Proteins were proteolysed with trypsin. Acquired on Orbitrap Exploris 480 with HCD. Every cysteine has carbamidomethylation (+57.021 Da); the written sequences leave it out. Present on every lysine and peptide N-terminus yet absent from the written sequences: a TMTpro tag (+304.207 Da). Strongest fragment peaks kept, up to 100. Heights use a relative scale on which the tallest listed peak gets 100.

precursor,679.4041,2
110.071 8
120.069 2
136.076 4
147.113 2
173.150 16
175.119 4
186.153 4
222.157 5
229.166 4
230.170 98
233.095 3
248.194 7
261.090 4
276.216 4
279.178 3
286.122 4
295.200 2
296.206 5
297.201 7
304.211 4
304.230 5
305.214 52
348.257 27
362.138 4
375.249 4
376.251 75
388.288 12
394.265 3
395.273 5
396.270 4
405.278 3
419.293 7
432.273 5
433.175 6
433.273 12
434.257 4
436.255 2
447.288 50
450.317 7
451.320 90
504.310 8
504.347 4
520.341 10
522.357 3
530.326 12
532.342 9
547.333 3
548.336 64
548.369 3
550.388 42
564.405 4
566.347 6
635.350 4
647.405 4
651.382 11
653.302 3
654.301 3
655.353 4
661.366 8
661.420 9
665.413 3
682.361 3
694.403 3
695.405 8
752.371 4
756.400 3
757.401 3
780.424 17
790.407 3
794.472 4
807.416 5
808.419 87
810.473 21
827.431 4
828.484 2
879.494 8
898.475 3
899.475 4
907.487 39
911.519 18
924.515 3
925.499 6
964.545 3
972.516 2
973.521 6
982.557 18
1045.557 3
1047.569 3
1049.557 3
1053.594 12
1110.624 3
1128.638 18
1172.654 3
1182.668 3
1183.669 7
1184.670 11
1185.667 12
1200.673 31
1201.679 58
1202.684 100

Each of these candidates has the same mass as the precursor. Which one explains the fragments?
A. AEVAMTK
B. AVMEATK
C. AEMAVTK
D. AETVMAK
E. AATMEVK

E. b and y ions with a match: 4 for A, 4 for B, 4 for C, 5 for D and 10 for E.

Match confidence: 90%
Fragment matches: {"451.320": "y(1)", "550.388": "y(2)", "810.473": "y(4)", "911.519": "y(5)", "982.557": "y(6)", "376.251": "b(1)", "447.288": "b(2)", "548.336": "b(3)", "808.419": "b(5)", "907.487": "b(6)", "661.420": "y(3)-H2O", "964.545": "y(6)-H2O", "530.326": "b(3)-H2O", "661.366": "b(4)-H2O", "790.407": "b(5)-H2O", "348.257": "a(1)", "419.293": "a(2)", "520.341": "a(3)", "780.424": "a(5)", "879.494": "a(6)", "233.095": "internal TM", "261.090": "internal ME", "362.138": "internal TME", "433.175": "internal ATME", "305.214": "tag ion"}